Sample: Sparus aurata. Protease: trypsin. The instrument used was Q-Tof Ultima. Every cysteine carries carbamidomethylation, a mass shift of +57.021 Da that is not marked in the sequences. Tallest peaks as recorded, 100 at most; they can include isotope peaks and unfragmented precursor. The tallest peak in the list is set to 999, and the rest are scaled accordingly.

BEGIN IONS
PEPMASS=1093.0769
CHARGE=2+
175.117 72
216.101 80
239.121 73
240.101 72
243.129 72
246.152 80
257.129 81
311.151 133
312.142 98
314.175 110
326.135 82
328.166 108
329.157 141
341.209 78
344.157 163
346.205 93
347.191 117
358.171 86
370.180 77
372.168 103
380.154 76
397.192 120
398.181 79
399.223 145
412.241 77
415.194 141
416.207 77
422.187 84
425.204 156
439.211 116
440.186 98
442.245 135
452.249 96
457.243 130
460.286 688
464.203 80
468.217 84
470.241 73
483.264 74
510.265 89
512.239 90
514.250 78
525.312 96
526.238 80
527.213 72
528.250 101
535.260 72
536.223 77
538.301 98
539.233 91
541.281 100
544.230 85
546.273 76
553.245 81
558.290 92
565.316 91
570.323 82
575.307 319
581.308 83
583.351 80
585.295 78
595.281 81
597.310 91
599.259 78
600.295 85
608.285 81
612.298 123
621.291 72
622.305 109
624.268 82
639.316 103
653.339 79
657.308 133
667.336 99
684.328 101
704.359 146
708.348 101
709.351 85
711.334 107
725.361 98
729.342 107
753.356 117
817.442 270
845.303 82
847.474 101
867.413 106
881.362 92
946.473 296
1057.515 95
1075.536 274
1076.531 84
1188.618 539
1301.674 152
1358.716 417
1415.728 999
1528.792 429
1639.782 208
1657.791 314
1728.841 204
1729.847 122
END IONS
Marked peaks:
- 1415.728: y13
- 460.286: y4
- 1188.618: y10
- 1528.792: y14
- 1358.716: y12
- 575.307: y5
- 946.473: y8
- 1075.536: y9
- 817.442: y7
- 1301.674: y11
- 704.359: y6
- 415.194: internal SQQA
- 657.308: b6
- 457.243: b4
- 867.413: b9-NH3
- 639.316: b6-H2O
- 1057.515: y9-H2O
- 558.290: y5-NH3
- 510.265: b5-H2O
- 1076.531: y9 13C
- 246.152: y2
- 175.117: y1
First choice: LSQQAELGGILEEIEDLTAR 99%
Monoisotopic mass: 2184.1274 Da
Precursor mass error: +5.4 ppm
Intensity explained: 42%
Bond coverage: 14 of 19
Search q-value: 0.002
From protein: Dolichyl-diphosphooligosaccharide--protein glycosyltransferase subunit 2 (RPN2, A0A671Z421)
Neutral mass: 2184.139 Da